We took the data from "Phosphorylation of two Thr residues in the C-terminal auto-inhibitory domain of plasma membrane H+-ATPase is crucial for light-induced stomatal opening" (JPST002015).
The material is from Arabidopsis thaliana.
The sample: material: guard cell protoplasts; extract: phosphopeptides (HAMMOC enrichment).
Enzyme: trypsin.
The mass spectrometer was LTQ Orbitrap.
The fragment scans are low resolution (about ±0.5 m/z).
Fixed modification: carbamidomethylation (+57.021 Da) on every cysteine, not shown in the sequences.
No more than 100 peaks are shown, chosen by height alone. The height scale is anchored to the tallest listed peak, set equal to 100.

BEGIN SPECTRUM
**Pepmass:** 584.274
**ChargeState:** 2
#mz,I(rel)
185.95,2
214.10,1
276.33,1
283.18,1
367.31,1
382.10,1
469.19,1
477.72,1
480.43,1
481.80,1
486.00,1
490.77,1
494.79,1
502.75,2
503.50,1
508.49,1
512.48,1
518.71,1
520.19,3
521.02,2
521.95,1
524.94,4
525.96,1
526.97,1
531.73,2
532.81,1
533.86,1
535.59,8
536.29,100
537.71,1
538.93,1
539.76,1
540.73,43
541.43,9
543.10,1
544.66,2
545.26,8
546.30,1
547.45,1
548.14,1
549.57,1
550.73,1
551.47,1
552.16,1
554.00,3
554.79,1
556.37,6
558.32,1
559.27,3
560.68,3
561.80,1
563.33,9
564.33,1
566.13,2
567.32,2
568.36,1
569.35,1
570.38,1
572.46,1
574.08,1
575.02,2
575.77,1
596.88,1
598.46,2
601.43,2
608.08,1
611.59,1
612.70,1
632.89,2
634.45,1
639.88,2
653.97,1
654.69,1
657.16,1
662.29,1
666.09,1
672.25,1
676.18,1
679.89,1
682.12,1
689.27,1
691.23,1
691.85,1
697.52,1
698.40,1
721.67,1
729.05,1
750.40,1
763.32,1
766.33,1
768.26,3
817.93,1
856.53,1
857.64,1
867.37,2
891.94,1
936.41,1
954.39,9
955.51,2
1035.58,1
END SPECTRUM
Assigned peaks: 768.26 [y6]; 867.37 [y7]; 954.39 [y8]; 955.51 [y9-H3PO4]; 566.13 [b6-H3PO4]; 535.59 [precursor-H3PO4^2]
Top hit: NVSVS[Phospho]PVETR (high)
PTMs: phosphorylation on S5; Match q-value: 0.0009; Observed mass: 1166.533 Da